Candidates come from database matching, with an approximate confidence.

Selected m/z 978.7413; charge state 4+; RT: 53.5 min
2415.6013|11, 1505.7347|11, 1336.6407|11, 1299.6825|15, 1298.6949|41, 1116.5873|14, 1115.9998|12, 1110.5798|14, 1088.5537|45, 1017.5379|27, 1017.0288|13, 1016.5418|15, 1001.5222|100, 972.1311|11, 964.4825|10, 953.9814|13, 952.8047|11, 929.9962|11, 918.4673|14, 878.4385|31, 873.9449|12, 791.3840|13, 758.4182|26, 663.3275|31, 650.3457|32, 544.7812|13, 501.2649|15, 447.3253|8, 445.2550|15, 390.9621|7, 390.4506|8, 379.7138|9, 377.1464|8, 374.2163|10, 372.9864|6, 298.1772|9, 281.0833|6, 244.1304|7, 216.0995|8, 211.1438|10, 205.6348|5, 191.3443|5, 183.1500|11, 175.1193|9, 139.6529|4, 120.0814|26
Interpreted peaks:
F immonium	120.0814
y1+	175.1193
internal PL-CO	183.1500
internal PL	211.1438
internal TN	216.0995
internal PLS	298.1772
y3+	374.2163
internal GFGD	377.1464
y4+	445.2550
y9++	501.2649
y10++	544.7812
y6+	663.3275
y7+	791.3840
y9+	1001.5222
y10+	1088.5537
y12+	1298.6949
Rank 1: QTIAHQQQQLTNLQMAAVTMGFGDPLSPLQSMAAQR via the M+1 peak - outside chance, 35%; else QTIAHQQQQLTN(+0.98)LQMAAVTMGFGDPLSPLQSMAAQR - outside chance, 5%; else none of these - uncertain, 60%

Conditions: Sample species: Homo sapiens. Proteolysis was carried out with trypsin. Fragmentation: HCD.